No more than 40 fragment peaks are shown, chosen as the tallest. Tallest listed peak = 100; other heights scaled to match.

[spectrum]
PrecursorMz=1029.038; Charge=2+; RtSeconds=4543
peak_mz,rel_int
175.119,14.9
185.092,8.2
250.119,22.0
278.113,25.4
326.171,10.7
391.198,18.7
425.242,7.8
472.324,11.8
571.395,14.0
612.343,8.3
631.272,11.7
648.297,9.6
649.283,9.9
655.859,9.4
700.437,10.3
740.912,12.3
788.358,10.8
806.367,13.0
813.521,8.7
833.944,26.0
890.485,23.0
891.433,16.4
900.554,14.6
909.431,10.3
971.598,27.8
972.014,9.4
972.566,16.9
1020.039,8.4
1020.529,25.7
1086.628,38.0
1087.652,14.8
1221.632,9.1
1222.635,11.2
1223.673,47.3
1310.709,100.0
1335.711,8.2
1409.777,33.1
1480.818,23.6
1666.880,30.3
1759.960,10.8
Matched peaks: 175.119 = y1, 472.324 = y4, 571.395 = y5, 700.437 = y6, 813.521 = y7, 900.554 = y8, 971.598 = y9, 1223.673 = y11, 612.343 = y11^2, 1310.709 = y12, 655.859 = y12^2, 1409.777 = y13, 1480.818 = y14, 740.912 = y14^2, 1666.880 = y16, 833.944 = y16^2, 890.485 = y17^2, 972.014 = y18^2, 278.113 = b2, 391.198 = b3, 648.297 = b6, 631.272 = b6-NH3, 250.119 = a2, 1020.039 = precursor-H2O^2, 1020.529 = precursor-NH3^2
Top hit: NYLGEAVSHN[Deamidated]ASLEVAILR 95%
Modified residues: deamidation on N10 | Chemical formula: C90H145N25O30 | Theoretical neutral mass: 2056.0589 Da | Share of listed intensity explained: 74% | Precursor neutral mass: 2056.061 Da | Order taken from the database: G4-E5, H9-N10, A16-L18

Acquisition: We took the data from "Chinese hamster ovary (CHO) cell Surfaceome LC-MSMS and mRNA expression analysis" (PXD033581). The sample was sourced from Cricetulus griseus. Recorded for this sample: strain: CHO cells; material: cells; extract: cell surface capture N-glycopeptides (biotin hydrazide, streptavidin, PNGaseF release). The digesting enzyme was trypsin. Instrument for these spectra: Q Exactive HF-X.